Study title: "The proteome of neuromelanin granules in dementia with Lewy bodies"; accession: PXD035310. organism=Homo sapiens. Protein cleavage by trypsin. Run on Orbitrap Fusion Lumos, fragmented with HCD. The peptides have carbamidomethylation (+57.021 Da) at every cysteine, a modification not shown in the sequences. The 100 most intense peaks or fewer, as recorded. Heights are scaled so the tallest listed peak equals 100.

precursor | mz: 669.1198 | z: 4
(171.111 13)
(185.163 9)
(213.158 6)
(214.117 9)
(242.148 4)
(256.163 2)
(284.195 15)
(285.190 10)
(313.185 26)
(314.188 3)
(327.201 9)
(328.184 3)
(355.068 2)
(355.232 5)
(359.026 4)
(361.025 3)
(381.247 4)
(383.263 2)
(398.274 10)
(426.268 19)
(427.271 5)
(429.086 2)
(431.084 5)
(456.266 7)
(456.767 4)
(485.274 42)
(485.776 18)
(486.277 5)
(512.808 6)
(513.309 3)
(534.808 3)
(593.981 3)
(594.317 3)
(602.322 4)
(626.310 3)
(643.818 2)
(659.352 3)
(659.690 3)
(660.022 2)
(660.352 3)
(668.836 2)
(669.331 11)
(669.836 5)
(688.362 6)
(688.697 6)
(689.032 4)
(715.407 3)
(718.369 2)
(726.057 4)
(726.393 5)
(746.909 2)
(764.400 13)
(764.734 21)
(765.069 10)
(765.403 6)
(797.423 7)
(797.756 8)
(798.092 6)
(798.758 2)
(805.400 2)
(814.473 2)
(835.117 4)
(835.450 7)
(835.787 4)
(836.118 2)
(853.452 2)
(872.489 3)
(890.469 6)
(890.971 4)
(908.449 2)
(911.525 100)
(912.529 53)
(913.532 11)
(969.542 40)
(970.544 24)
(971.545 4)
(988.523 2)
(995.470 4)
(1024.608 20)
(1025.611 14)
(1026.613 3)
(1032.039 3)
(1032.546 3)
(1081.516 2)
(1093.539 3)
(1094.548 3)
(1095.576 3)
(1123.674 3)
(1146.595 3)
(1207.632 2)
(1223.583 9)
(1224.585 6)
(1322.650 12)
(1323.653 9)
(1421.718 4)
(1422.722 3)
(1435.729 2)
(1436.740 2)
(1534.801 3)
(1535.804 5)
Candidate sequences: {"AVLVDLSGTLHIEDAAVPGAQEALKR": "99%"}
Modified residues: none | Explained intensity: 40% | Backbone bonds with an ion: 10 of 25 | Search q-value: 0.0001 | From protein: Haloacid dehalogenase-like hydrolase domain-containing protein 2 (HDHD2, Q9H0R4) | Taxon: Homo sapiens
Annotated peaks:
171.111 → b2
242.148 → int. AAV
284.195 → b3
328.184 → int. LVD
383.263 → b4
485.274 → y9++
485.776 → y9++ isotope
486.277 → y9++ 2nd isotope
534.808 → y10++
659.352 → y19+++
659.690 → y19+++ isotope
660.022 → y19+++ 2nd isotope
660.352 → y19+++ 3rd isotope
688.362 → y20+++
688.697 → y20+++ isotope
689.032 → y20+++ 2nd isotope
726.057 → y21+++
726.393 → y21+++ isotope
764.400 → y22+++
764.734 → y22+++ isotope
765.069 → y22+++ 2nd isotope
765.403 → y22+++ 3rd isotope
797.423 → y23+++
797.756 → y23+++ isotope
798.092 → y23+++ 2nd isotope
835.117 → y24+++
835.450 → y24+++ isotope
835.787 → y24+++ 2nd isotope
836.118 → y24+++ 3rd isotope
872.489 → y8
969.542 → y9
970.544 → y9 isotope
971.545 → y9 2nd isotope
988.523 → y19++
1032.039 → y20++
1032.546 → y20++ isotope
1534.801 → b15
1535.804 → b15 isotope
Another precursor seems to contribute: AAAVLPVLDLAQR, charge 2, m/z 668.90; its peaks: b3 214.117, b4 313.185, b5 426.268, y5 602.322, y6 715.407, y7 814.473, y8 911.525, y9 1024.608, y10 1123.674